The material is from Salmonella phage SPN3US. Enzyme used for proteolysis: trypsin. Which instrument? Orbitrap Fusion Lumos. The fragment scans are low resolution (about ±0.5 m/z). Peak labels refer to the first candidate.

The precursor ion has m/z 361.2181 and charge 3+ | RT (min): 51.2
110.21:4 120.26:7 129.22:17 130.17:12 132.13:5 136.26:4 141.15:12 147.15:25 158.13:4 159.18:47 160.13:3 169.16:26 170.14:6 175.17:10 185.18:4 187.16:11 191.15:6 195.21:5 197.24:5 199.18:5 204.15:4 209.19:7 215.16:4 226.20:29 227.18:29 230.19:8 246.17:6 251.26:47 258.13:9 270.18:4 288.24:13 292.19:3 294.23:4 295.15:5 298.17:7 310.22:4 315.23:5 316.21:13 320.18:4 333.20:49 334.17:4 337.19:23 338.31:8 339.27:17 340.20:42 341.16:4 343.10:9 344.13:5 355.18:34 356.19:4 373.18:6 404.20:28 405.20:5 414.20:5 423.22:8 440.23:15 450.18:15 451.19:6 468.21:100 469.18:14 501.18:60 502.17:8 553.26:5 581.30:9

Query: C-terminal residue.
It is lysine (K).

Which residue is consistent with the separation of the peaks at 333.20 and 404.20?
With a residue mass of 71.04, alanine (A) matches the gap of 71.00.

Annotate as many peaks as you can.
147.15 is y1+, 159.18 is immonium W, 226.20 is b2+, 251.26 is y4++, 316.21 is y2-NH3+, 333.20 is y2+, 337.19 is b3-H2O+, 340.20 is b6++, 355.18 is b3+, 356.19 is b3+ iso1, 404.20 is y3+, 405.20 is y3+ iso1, 468.21 is b4+ or b8++, 501.18 is y4+, 502.17 is y4+ iso1, 581.30 is b5+

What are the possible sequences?
KPELIPAWK (99%)

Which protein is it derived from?
Uncharacterized protein (SPN3US_0099, G5DEJ2), residues 93 to 101.

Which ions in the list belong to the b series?
b2, b3, b5 and b6.

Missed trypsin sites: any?
None.

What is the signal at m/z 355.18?
It is b3+ at m/z 355.18: the first 3 residues (KPE), charge 1+.